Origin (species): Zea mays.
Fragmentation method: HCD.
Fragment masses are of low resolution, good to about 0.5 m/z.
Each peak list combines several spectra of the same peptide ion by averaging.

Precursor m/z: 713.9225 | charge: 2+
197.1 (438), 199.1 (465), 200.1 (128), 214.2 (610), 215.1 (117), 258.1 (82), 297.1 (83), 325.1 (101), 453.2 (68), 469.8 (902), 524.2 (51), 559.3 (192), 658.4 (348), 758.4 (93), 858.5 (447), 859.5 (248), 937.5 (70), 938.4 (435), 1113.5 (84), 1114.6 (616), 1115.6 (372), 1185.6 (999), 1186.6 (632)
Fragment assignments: 214.2 -> a2, 559.3 -> y5, 658.4 -> y6, 858.5 -> y8, 859.5 -> y8 iso1, 1114.6 -> y12, 1115.6 -> y12 iso1, 1185.6 -> y13, 1186.6 -> y13 iso1
Putative peptide: QLAGAGATVVVLTAR - 90%
Modified residues: none | Molecular formula: C62H111N19O19 | Calculated monoisotopic mass: 1425.8304 Da | Explained intensity: 59% | Bond coverage: 5 of 14